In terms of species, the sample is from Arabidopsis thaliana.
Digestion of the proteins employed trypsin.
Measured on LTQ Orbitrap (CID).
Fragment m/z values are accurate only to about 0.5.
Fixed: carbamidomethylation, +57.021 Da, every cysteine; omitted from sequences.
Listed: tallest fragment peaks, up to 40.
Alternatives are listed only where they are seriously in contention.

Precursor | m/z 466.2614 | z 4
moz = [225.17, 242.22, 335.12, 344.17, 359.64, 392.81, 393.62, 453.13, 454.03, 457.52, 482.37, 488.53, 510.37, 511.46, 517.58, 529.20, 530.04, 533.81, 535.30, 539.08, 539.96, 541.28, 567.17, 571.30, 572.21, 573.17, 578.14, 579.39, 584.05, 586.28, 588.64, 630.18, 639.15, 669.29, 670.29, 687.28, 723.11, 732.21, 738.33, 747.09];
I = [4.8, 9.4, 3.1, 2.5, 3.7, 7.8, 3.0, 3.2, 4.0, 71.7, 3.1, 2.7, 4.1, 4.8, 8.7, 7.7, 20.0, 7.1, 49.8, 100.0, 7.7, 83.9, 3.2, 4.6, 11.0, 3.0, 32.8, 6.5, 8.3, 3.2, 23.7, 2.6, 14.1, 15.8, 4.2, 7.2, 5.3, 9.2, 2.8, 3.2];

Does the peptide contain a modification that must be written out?
Modifications to report: none.

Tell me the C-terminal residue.
K (lysine).

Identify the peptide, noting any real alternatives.
IQASGETVGLHHFKPIK
How sure: 99%

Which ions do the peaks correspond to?
225.17: b2-NH3 | 242.22: b2 | 457.52: b5 | 510.37: y8 2+ | 517.58: y14 3+ | 535.30: b15 3+ | 539.08: y9 2+ | 541.28: y15 3+ | 584.05: y16 3+ | 586.28: b6 | 588.64: y10 2+ | 639.15: y11 2+ | 669.29: b7-H2O | 687.28: b7 | 732.21: y13 2+

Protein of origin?
Phototropin-2 (PHOT2, P93025), residues 565 to 581 (not unique: other genes encoding it, 1).

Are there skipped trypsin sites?
Count: 0.

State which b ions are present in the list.
b2, b5, b6, b7 and b15.

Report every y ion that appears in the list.
y8, y9, y10, y11, y13, y14, y15 and y16.